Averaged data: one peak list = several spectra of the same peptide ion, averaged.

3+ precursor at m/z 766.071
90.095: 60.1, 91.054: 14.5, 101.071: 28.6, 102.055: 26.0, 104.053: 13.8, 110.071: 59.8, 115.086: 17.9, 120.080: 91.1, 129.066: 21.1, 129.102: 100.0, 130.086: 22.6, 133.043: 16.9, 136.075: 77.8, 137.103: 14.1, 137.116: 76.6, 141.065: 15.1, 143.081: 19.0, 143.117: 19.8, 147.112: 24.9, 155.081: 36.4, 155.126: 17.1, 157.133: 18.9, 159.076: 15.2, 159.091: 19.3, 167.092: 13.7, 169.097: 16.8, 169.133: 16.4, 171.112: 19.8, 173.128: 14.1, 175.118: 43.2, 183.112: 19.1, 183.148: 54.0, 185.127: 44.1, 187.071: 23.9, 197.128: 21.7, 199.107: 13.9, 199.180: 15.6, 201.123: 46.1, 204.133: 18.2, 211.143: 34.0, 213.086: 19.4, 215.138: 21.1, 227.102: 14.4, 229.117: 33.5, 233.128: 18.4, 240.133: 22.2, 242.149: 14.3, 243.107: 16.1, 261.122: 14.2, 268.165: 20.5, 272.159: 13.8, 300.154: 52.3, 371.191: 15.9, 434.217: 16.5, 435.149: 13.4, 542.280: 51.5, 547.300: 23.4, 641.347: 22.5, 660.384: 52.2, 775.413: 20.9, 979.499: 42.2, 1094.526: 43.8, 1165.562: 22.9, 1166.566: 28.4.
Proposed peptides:
1. GDLPPGSGKPEMYASDLVTLLK(+8) [about even]
2. TVDALGNVHYDDNQVILKGPK [less likely]
What each peak is (top candidate):
90.095: 60.1 (none), 91.054: 14.5 (none), 101.071: 28.6 (none), 102.055: 26.0 (E immonium), 104.053: 13.8 (M immonium), 110.071: 59.8 (none), 115.086: 17.9 (none), 120.080: 91.1 (none), 129.066: 21.1 (none), 129.102: 100.0 (none), 130.086: 22.6 (none), 133.043: 16.9 (none), 136.075: 77.8 (Y immonium), 137.103: 14.1 (none), 137.116: 76.6 (y1-H2O), 141.065: 15.1 (none), 143.081: 19.0 (none), 143.117: 19.8 (none), 147.112: 24.9 (none), 155.081: 36.4 (none), 155.126: 17.1 (y1), 157.133: 18.9 (none), 159.076: 15.2 (none), 159.091: 19.3 (none), 167.092: 13.7 (none), 169.097: 16.8 (none), 169.133: 16.4 (none), 171.112: 19.8 (none), 173.128: 14.1 (none), 175.118: 43.2 (none), 183.112: 19.1 (none), 183.148: 54.0 (none), 185.127: 44.1 (none), 187.071: 23.9 (none), 197.128: 21.7 (none), 199.107: 13.9 (none), 199.180: 15.6 (none), 201.123: 46.1 (none), 204.133: 18.2 (none), 211.143: 34.0 (none), 213.086: 19.4 (none), 215.138: 21.1 (none), 227.102: 14.4 (none), 229.117: 33.5 (none), 233.128: 18.4 (none), 240.133: 22.2 (none), 242.149: 14.3 (none), 243.107: 16.1 (none), 261.122: 14.2 (none), 268.165: 20.5 (none), 272.159: 13.8 (none), 300.154: 52.3 (none), 371.191: 15.9 (none), 434.217: 16.5 (none), 435.149: 13.4 (none), 542.280: 51.5 (none), 547.300: 23.4 (none), 641.347: 22.5 (none), 660.384: 52.2 (none), 775.413: 20.9 (none), 979.499: 42.2 (none), 1094.526: 43.8 (none), 1165.562: 22.9 (none), 1166.566: 28.4 (b12).

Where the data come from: This one is from Escherichia coli. Note that fragmentation was by HCD.